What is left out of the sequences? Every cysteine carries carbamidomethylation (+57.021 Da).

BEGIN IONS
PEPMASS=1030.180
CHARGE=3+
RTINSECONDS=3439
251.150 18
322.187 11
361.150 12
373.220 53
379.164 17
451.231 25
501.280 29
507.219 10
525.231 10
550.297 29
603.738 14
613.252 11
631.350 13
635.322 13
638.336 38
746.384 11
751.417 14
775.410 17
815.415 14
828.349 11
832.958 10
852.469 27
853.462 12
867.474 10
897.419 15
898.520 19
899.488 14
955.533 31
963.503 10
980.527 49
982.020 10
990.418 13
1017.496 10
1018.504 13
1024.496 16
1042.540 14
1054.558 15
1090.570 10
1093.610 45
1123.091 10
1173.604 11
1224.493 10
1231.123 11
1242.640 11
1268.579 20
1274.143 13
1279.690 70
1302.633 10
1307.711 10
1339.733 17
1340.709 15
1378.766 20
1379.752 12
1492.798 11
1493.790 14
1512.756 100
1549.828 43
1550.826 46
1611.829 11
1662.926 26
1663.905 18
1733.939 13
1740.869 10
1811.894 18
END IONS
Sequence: QPSTQSDTYSM(+15.99)LALGNVWLQTLHQPTR
Confidence in the match: secure, 99%
PTMs: oxidation on M11 | Formula: C134H210N38O44S | From protein: RNA polymerase-associated protein CTR9 homolog (CTR9, Q6PD62) | Residues: 594-620 | Species: Homo sapiens | Residues whose order the peaks leave open: Q1-Q5, S6-L12, P25-R27
Annotated peaks:
- 251.150: internal-LH
- 373.220: y3
- 501.280: y4
- 525.231: b5-17
- 631.350: y10-18(2+)
- 638.336: y5
- 751.417: y6
- 775.410: y13(2+)
- 828.349: b8-17
- 852.469: y7
- 867.474: y15(2+)
- 963.503: y8-17
- 980.527: y8
- 990.418: b9-18
- 1024.496: parent-17(3+)
- 1093.610: y9
- 1224.493: b11-18
- 1274.143: y22(2+)
- 1279.690: y10
- 1378.766: y11
- 1492.798: y12
- 1493.790: y12 isotope
- 1549.828: y13
- 1550.826: y13 isotope
- 1662.926: y14
- 1733.939: y15

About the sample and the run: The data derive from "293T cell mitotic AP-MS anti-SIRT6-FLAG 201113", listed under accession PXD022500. The biological source of the sample is Homo sapiens. Conditions of this sample: strain: HEK293T; material: cells; treatment: paclitaxel (mitotic arrest); time: mitosis; medium: DMEM with 10% fetal bovine serum; extract: anti-FLAG immunoprecipitation, in-gel digest. Proteins were proteolysed with trypsin. Measured on Q Exactive HF (HCD).